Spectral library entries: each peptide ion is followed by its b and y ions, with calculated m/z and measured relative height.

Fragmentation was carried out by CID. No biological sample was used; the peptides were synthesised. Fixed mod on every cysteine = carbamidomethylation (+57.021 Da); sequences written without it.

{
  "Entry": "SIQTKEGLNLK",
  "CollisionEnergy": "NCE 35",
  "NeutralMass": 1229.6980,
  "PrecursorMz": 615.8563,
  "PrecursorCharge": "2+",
  "peakList": [[902.531, 100, "y8"], [673.388, 90, "y6"], [515.798, 72, "y9 2+"], [544.345, 56, "y5"], [801.483, 51, "y7"], [1030.589, 39, "y9"], [687.367, 17, "b6"], [374.240, 16, "y3"], [430.230, 15, "b4"], [329.182, 15, "b3"], [572.340, 14, "y10 2+"], [1084.600, 13, "b10"], [971.516, 12, "b9"], [201.123, 11, "b2"], [260.197, 9, "y2"], [857.473, 9, "b8"], [487.324, 7, "y4"], [451.769, 6, "y8 2+"], [558.325, 5, "b5"], [542.803, 4, "b10 2+"], [744.389, 4, "b7"], [401.245, 2, "y7 2+"], [486.261, 2, "b9 2+"], [429.240, 1, "b8 2+"], [344.187, 1, "b6 2+"], [337.198, 1, "y6 2+"], [1143.673, 1, "y10"]]
}

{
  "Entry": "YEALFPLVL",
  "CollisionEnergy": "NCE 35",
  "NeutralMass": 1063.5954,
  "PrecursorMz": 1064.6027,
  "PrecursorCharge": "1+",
  "peakList": [[933.508, 100, "b8"], [441.307, 32, "y4"], [834.440, 11, "b7"], [624.303, 11, "b5"], [588.376, 9, "y5"], [772.497, 3, "y7"], [721.356, 3, "b6"], [701.460, 2, "y6"], [364.150, 2, "b3"], [477.234, 1, "b4"], [901.539, 1, "y8"]]
}

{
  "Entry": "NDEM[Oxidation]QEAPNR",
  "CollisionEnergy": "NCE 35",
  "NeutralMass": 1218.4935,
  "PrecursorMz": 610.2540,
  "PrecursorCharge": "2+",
  "peakList": [[386.215, 100, "y3"], [457.252, 47, "y4"], [834.293, 46, "b7"], [763.256, 22, "b6"], [861.388, 14, "y7"], [714.353, 14, "y6"], [586.294, 14, "y5"], [506.155, 8, "b4"], [990.431, 8, "y8"], [495.719, 7, "y8 2+"], [634.214, 6, "b5"], [553.233, 5, "y9 2+"], [359.120, 5, "b3"], [1045.389, 4, "b9"], [230.077, 3, "b2"], [431.198, 1, "y7 2+"], [289.162, 1, "y2"], [931.346, 1, "b8"], [175.119, 1, "y1"]]
}

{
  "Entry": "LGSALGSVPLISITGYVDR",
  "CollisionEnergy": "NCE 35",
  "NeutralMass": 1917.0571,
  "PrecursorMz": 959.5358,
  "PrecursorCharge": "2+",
  "peakList": [[1233.684, 100, "y11"], [910.463, 23, "y8"], [895.525, 13, "b10"], [685.388, 11, "b8"], [1476.806, 10, "y14"], [710.347, 9, "y6"], [710.396, 9, "y13 2+"], [1332.752, 8, "y12"], [830.967, 6, "y16 2+"], [609.299, 6, "y5"], [1008.609, 6, "b11"], [823.431, 6, "y7"], [874.483, 5, "y17 2+"], [1419.784, 5, "y13"], [1023.547, 4, "y9"], [795.448, 4, "y15 2+"], [782.441, 4, "b9"], [738.906, 3, "y14 2+"], [586.320, 3, "b7"], [552.278, 3, "y4"], [1095.641, 3, "b12"], [499.287, 3, "b6"], [1589.890, 3, "y15"], [442.266, 2, "b5"], [1136.631, 2, "y10"], [389.214, 2, "y3"], [329.182, 2, "b4"], [1309.773, 2, "b14"], [617.346, 2, "y11 2+"], [1743.953, 2, "b18"], [512.277, 2, "y9 2+"], [1208.725, 2, "b13"], [1529.857, 1, "b16"], [1366.794, 1, "b15"], [290.146, 1, "y2"], [1660.927, 1, "y16"], [1628.926, 1, "b17"], [1747.959, 1, "y17"]]
}

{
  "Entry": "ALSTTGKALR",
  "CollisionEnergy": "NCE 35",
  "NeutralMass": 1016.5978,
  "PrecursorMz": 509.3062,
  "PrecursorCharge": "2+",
  "peakList": [[417.246, 100, "y8 2+"], [833.484, 61, "y8"], [544.357, 42, "y5"], [645.404, 34, "y6"], [473.788, 28, "y9 2+"], [474.256, 28, "b5"], [746.452, 21, "y7"], [373.730, 18, "y7 2+"], [359.240, 16, "y3"], [487.335, 13, "y4"], [185.128, 12, "b2"], [323.206, 9, "y6 2+"], [843.493, 7, "b9"], [272.160, 7, "b3"], [175.119, 6, "y1"], [288.203, 4, "y2"], [659.372, 3, "b7"], [730.409, 3, "b8"], [422.250, 1, "b9 2+"], [373.208, 1, "b4"], [531.277, 1, "b6"], [946.568, 1, "y9"], [330.190, 1, "b7 2+"]]
}

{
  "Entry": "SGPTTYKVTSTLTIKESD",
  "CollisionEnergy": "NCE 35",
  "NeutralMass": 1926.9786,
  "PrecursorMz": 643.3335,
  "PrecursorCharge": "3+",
  "peakList": [[692.346, 100, "y6"], [897.978, 67, "b17 2+"], [618.827, 65, "b12 2+"], [854.462, 45, "b16 2+"], [591.298, 43, "y5"], [478.214, 22, "y4"], [669.351, 18, "b13 2+"], [805.430, 15, "y7"], [562.285, 13, "b11 2+"], [725.893, 11, "b14 2+"], [742.896, 11, "y13 2+"], [607.272, 11, "b6"], [789.940, 8, "b15 2+"], [735.367, 7, "b7"], [834.436, 7, "b8"], [444.209, 7, "b5"], [935.483, 7, "b9"], [497.259, 6, "y9 2+"], [468.245, 6, "b9 2+"], [793.420, 6, "y14 2+"], [597.317, 5, "y11 2+"], [906.478, 4, "y8"], [511.761, 4, "b10 2+"], [1022.515, 4, "b10"], [993.510, 4, "y9"], [221.077, 4, "y2"], [547.782, 4, "y10 2+"], [1123.563, 4, "b11"], [892.470, 4, "y16 2+"], [403.219, 3, "y7 2+"], [843.943, 3, "y15 2+"], [350.119, 3, "y3"], [346.677, 3, "y6 2+"], [343.161, 2, "b4"], [417.721, 2, "b8 2+"], [453.743, 2, "y8 2+"], [1236.647, 2, "b12"], [368.187, 1, "b7 2+"], [1450.779, 1, "b14"], [242.114, 1, "b3"], [1094.558, 1, "y10"], [1337.695, 1, "b13"], [296.153, 1, "y5 2+"]]
}

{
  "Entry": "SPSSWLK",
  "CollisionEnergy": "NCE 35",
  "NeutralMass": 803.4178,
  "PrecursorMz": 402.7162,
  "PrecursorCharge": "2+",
  "peakList": [[359.156, 100, "b4"], [359.200, 100, "y6 2+"], [620.340, 72, "y5"], [185.092, 35, "b2"], [533.308, 16, "y4"], [658.320, 10, "b6"], [272.124, 9, "b3"], [147.113, 9, "y1"], [446.276, 8, "y3"], [310.674, 6, "y5 2+"], [717.393, 4, "y6"], [260.197, 4, "y2"], [545.235, 2, "b5"], [267.158, 1, "y4 2+"]]
}

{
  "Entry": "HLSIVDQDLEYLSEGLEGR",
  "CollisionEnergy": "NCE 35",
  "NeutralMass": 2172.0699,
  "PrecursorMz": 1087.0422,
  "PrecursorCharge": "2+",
  "peakList": [[1023.511, 100, "y9"], [1265.637, 70, "y11"], [1508.723, 66, "y13"], [747.363, 64, "y7"], [860.447, 62, "y8"], [665.362, 61, "b6"], [1623.750, 61, "y14"], [908.447, 54, "b8"], [1722.818, 51, "y15"], [1152.553, 48, "y10"], [531.289, 45, "y5"], [1426.721, 44, "b12"], [1380.664, 40, "y12"], [1150.574, 38, "b10"], [1313.637, 31, "b11"], [1021.531, 28, "b9"], [1835.902, 24, "y16"], [660.331, 17, "y6"], [1642.796, 15, "b14"], [906.954, 12, "b16 2+"], [1513.753, 11, "b13"], [793.420, 9, "b7"], [1941.944, 8, "b17"], [550.335, 6, "b5"], [918.455, 5, "y16 2+"], [474.267, 5, "y4"], [451.266, 4, "b4"], [633.322, 3, "y11 2+"], [850.412, 3, "b15 2+"], [657.322, 3, "b11 2+"], [961.971, 2, "y17 2+"], [512.259, 2, "y9 2+"], [575.791, 1, "b10 2+"]]
}

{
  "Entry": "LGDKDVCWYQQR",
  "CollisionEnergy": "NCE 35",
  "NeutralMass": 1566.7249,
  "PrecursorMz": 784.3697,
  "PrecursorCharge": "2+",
  "peakList": [[940.409, 100, "y6"], [1154.505, 64, "y8"], [1039.478, 59, "y7"], [641.803, 46, "y9 2+"], [594.299, 39, "y4"], [628.330, 30, "b6"], [727.828, 22, "y11 2+"], [699.317, 22, "y10 2+"], [529.262, 20, "b5"], [431.236, 17, "y3"], [1137.503, 17, "b9"], [974.440, 16, "b8"], [414.235, 10, "b4"], [1265.562, 7, "b10"], [1393.620, 7, "b11"], [303.178, 6, "y2"], [780.379, 5, "y5"], [633.285, 4, "b10 2+"], [286.140, 3, "b3"], [1282.600, 2, "y9"], [697.314, 1, "b11 2+"], [788.361, 1, "b7"], [1397.627, 1, "y10"], [1454.648, 1, "y11"], [470.708, 1, "y6 2+"], [520.243, 1, "y7 2+"], [569.255, 1, "b9 2+"]]
}

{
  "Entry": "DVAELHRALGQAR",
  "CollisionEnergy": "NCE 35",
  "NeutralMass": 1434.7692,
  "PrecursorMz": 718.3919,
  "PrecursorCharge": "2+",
  "peakList": [[660.878, 100, "y12 2+"], [511.304, 17, "y9 2+"], [615.357, 10, "y6"], [665.325, 7, "b6"], [892.464, 6, "b8"], [611.344, 6, "y11 2+"], [1005.548, 5, "b9"], [1261.665, 5, "b12"], [595.817, 4, "b11 2+"], [544.320, 3, "y5"], [431.236, 3, "y4"], [631.336, 3, "b12 2+"], [821.426, 3, "b7"], [415.182, 3, "b4"], [454.762, 3, "y8 2+"], [446.735, 2, "b8 2+"], [333.166, 2, "b6 2+"], [528.266, 2, "b5"], [503.277, 2, "b9 2+"], [1190.628, 1, "b11"], [286.140, 1, "b3"], [1062.569, 1, "b10"], [771.458, 1, "y7"], [908.517, 1, "y8"], [215.103, 1, "b2"], [1021.601, 1, "y9"], [531.788, 1, "b10 2+"], [246.156, 1, "y2"], [386.233, 1, "y7 2+"], [374.215, 1, "y3"], [308.182, 1, "y6 2+"], [411.217, 1, "b7 2+"], [1150.644, 1, "y10"], [1221.681, 1, "y11"], [1320.750, 1, "y12"]]
}

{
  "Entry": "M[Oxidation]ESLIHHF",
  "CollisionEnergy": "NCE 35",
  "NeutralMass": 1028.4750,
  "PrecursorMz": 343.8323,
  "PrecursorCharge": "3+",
  "peakList": [[377.206, 100, "y6 2+"], [432.705, 67, "b7 2+"], [440.204, 39, "y3"], [441.727, 33, "y7 2+"], [166.086, 26, "y1"], [333.690, 23, "y5 2+"], [277.085, 21, "b2"], [277.148, 21, "y4 2+"], [477.201, 18, "b4"], [220.606, 9, "y3 2+"], [303.145, 6, "y2"], [553.288, 6, "y4"], [364.117, 4, "b3"], [364.176, 4, "b6 2+"], [590.285, 3, "b5"], [727.344, 1, "b6"], [152.076, 1, "y2 2+"], [666.372, 1, "y5"]]
}